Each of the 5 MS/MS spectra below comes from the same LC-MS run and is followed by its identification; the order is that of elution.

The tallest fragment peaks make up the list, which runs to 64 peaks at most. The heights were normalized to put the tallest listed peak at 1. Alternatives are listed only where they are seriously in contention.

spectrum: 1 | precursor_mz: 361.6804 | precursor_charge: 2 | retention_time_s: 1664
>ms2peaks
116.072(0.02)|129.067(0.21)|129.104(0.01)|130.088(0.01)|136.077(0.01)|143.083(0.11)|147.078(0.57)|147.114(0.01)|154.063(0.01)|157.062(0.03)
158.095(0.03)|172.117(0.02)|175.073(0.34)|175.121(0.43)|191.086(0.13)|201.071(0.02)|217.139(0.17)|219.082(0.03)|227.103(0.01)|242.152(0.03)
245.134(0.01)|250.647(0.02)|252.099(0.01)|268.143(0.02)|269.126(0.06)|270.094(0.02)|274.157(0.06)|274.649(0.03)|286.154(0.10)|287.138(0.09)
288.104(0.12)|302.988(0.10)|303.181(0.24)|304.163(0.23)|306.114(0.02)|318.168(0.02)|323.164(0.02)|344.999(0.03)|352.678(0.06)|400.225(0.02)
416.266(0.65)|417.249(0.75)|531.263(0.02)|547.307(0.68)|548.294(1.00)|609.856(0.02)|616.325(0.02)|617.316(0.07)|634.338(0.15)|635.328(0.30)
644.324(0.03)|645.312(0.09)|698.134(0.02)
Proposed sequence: SSMIQ[Deamidated]R
Est. probability: 0.90
Competing matches: SSMLQ[Deamidated]R - 0.10
The sequence fits with Ile and with Leu.
Modified residues: deamidation on Q5 | Formula: C28H51N9O11S | Neutral mass: 721.346 Da
Peak labels for the leading candidate: 175.121 -> y1 | 304.163 -> y2 | 417.249 -> y3 | 548.294 -> y4 | 274.649 -> y4++ | 635.328 -> y5 | 318.168 -> y5++ | 175.073 -> b2 | 306.114 -> b3 | 158.095 -> y1-NH3 | 286.154 -> y2-H2O | 287.138 -> y2-NH3 | 400.225 -> y3-NH3 | 531.263 -> y4-NH3 | 617.316 -> y5-H2O | 157.062 -> b2-H2O | 288.104 -> b3-H2O | 147.078 -> a2 | 352.678 -> p-H2O++ | 191.086 -> int(SM-CO) | 201.071 -> int(SM-H2O) | 217.139 -> int(MI-CO) | 219.082 -> int(SM) | 245.134 -> int(MI)

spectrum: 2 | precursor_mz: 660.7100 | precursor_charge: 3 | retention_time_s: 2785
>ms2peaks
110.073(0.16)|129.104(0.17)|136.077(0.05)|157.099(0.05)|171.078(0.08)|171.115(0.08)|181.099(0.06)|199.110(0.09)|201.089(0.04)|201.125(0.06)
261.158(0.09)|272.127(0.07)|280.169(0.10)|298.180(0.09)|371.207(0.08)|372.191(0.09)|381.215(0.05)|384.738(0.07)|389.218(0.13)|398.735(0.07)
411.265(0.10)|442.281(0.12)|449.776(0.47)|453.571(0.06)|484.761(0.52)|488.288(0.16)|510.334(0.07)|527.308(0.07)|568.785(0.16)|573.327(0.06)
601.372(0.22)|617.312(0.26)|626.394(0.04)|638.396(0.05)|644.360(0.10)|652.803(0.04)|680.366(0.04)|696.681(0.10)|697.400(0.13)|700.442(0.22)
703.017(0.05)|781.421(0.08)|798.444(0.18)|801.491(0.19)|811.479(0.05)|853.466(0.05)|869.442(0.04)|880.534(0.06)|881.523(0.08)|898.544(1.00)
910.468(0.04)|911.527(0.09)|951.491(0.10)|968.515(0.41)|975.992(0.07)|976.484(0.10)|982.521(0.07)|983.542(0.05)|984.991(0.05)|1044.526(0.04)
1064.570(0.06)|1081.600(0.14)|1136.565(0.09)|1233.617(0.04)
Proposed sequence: [Acetyl]-EKVVAEVGDIPTVLVQNK
Est. probability: 0.85
Competing matches: something unlisted - 0.15
Modified residues: acetylation on the N-terminus | Formula: C88H150N22O29 | Organism: Homo sapiens | Neutral mass: 1979.108 Da
Peak labels: 261.158 -> y2 | 389.218 -> y3 | 488.288 -> y4 | 601.372 -> y5 | 700.442 -> y6 | 801.491 -> y7 | 898.544 -> y8 | 449.776 -> y8++ | 129.104 -> y1-H2O | 371.207 -> y3-H2O | 372.191 -> y3-NH3 | 880.534 -> y8-H2O | 881.523 -> y8-NH3 | 697.400 -> y13-H2O++ | 381.215 -> b3-H2O | 680.366 -> b6-H2O | 951.491 -> b9-H2O | 1064.570 -> b10-H2O | 272.127 -> int(VGD) | 280.169 -> int(PTV-H2O) | 298.180 -> int(PTV) | 411.265 -> int(IPTV) | 510.334 -> int(PTVLV) | 638.396 -> int(PTVLVQ)

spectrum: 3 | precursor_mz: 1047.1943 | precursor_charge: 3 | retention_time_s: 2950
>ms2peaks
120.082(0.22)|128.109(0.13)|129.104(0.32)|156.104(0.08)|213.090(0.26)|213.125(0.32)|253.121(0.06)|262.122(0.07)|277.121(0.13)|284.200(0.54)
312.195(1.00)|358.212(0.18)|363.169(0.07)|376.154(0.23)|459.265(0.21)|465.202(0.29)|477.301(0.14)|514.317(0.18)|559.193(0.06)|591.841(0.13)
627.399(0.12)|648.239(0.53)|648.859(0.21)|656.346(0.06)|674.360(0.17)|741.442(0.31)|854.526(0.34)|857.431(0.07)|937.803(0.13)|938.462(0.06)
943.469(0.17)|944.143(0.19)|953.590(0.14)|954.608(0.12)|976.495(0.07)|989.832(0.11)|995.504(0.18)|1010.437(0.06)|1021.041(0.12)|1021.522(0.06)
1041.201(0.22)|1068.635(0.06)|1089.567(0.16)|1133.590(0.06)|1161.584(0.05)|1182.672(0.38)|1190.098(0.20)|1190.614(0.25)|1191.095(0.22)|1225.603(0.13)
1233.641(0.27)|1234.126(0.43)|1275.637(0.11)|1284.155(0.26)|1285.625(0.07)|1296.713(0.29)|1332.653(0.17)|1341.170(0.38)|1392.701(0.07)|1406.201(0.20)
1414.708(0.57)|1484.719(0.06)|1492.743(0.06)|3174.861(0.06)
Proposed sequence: [Acetyl]-IGVFNTSGGSHSGQNSGTLNGGDVINLRPNK
Est. probability: 0.99
Modified residues: acetylation on the N-terminus | Formula: C131H211N43O47 | Organism: Homo sapiens | Neutral mass: 3138.561 Da
Peak labels: 358.212 -> y3 | 514.317 -> y4 | 627.399 -> y5 | 741.442 -> y6 | 854.526 -> y7 | 953.590 -> y8 | 477.301 -> y8++ | 1068.635 -> y9 | 1182.672 -> y11 | 591.841 -> y11++ | 1296.713 -> y12 | 648.859 -> y12++ | 1021.041 -> y20++ | 1089.567 -> y21++ | 1161.584 -> y23++ | 1190.098 -> y24++ | 1233.641 -> y25++ | 1284.155 -> y26++ | 1341.170 -> y27++ | 1414.708 -> y28++ | 943.469 -> y28+++ | 976.495 -> y29+++ | 1492.743 -> y30++ | 995.504 -> y30+++ | 156.104 -> b1 | 213.125 -> b2 | 312.195 -> b3 | 459.265 -> b4 | 674.360 -> b6 | 129.104 -> y1-H2O | 1275.637 -> y26-NH3++ | 1332.653 -> y27-NH3++ | 1406.201 -> y28-NH3++ | 656.346 -> b6-H2O | 857.431 -> b9-H2O | 128.109 -> a1 | 284.200 -> a3 | 1041.201 -> p-H2O+++ | 262.122 -> int(FN) | 363.169 -> int(FNT) | 120.082 -> imm(F)

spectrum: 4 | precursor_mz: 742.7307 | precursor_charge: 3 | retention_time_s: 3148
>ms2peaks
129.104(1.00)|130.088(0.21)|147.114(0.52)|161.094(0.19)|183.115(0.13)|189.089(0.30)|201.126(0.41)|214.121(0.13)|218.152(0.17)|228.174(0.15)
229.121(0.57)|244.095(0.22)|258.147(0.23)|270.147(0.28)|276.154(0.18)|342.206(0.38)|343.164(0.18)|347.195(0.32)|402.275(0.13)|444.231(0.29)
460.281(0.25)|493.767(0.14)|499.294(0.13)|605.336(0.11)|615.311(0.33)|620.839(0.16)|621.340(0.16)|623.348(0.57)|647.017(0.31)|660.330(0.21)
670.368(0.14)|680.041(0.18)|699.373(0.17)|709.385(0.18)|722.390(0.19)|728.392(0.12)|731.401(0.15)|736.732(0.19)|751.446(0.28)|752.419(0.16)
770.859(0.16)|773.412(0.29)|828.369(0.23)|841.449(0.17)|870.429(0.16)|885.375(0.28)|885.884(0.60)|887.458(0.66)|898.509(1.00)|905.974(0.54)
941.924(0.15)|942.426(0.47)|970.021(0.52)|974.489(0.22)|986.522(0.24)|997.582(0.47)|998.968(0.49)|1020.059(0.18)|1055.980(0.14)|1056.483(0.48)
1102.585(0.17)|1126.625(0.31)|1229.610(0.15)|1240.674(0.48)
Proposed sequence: TSVKEDLNVNEVFKYLAEK
Est. probability: 0.99
Modified residues: none | Formula: C100H160N24O33 | Organism: Homo sapiens | Neutral mass: 2225.170 Da
Peak labels: 147.114 -> y1 | 276.154 -> y2 | 347.195 -> y3 | 460.281 -> y4 | 623.348 -> y5 | 751.446 -> y6 | 898.509 -> y7 | 997.582 -> y8 | 499.294 -> y8++ | 1126.625 -> y9 | 1240.674 -> y10 | 620.839 -> y10++ | 670.368 -> y11++ | 841.449 -> y14++ | 905.974 -> y15++ | 970.021 -> y16++ | 647.017 -> y16+++ | 680.041 -> y17+++ | 189.089 -> b2 | 660.330 -> b6 | 773.412 -> b7 | 887.458 -> b8 | 444.231 -> b8++ | 986.522 -> b9 | 493.767 -> b9++ | 1229.610 -> b11 | 615.311 -> b11++ | 129.104 -> y1-H2O | 130.088 -> y1-NH3 | 258.147 -> y2-H2O | 605.336 -> y5-H2O | 270.147 -> b3-H2O | 870.429 -> b8-NH3 | 161.094 -> a2 | 736.732 -> p-H2O+++ | 201.126 -> int(DL-CO) | 214.121 -> int(NV) | 228.174 -> int(VK) | 229.121 -> int(DL) | 244.095 -> int(NE) | 343.164 -> int(DLN) | 621.340 -> y10++ isotope

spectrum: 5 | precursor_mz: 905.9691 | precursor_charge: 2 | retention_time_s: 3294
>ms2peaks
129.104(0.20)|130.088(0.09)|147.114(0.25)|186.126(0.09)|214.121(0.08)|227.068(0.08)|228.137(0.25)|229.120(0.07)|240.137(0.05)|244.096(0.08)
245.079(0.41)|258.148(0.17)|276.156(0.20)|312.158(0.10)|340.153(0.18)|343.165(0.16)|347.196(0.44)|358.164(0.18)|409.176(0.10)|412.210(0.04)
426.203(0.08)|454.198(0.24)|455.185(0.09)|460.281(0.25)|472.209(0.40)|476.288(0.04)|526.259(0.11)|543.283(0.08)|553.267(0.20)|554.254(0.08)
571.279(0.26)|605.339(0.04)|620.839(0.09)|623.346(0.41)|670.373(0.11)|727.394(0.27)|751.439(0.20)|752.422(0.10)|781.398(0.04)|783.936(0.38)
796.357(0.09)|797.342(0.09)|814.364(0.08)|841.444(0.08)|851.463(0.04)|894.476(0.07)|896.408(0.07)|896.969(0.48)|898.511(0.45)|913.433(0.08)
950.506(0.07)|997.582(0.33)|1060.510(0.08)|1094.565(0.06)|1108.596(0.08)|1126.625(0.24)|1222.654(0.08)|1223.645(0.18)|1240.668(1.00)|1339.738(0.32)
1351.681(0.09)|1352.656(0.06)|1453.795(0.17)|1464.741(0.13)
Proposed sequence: EDLNVNEVFKYLAEK
Est. probability: 0.99
Modified residues: none | Formula: C82H127N19O27 | Organism: Homo sapiens | Neutral mass: 1809.924 Da
Peak labels: 147.114 -> y1 | 276.156 -> y2 | 347.196 -> y3 | 460.281 -> y4 | 623.346 -> y5 | 751.439 -> y6 | 898.511 -> y7 | 997.582 -> y8 | 1126.625 -> y9 | 1240.668 -> y10 | 620.839 -> y10++ | 1339.738 -> y11 | 670.373 -> y11++ | 1453.795 -> y12 | 727.394 -> y12++ | 783.936 -> y13++ | 841.444 -> y14++ | 245.079 -> b2 | 358.164 -> b3 | 472.209 -> b4 | 571.279 -> b5 | 814.364 -> b7 | 913.433 -> b8 | 1060.510 -> b9 | 1464.741 -> b12 | 129.104 -> y1-H2O | 130.088 -> y1-NH3 | 258.148 -> y2-H2O | 605.339 -> y5-H2O | 1222.654 -> y10-H2O | 1223.645 -> y10-NH3 | 227.068 -> b2-H2O | 340.153 -> b3-H2O | 454.198 -> b4-H2O | 455.185 -> b4-NH3 | 553.267 -> b5-H2O | 554.254 -> b5-NH3 | 796.357 -> b7-H2O | 797.342 -> b7-NH3 | 896.408 -> b8-NH3 | 543.283 -> a5 | 896.969 -> p-H2O++ | 186.126 -> int(NV-CO) | 214.121 -> int(NV) | 228.137 -> int(LN) | 229.120 -> int(DL) | 244.096 -> int(NE) | 343.165 -> int(DLN) | 476.288 -> int(KYLA)

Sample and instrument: Source species: Homo sapiens. Protease: trypsin. The peptide ions were fragmented by HCD.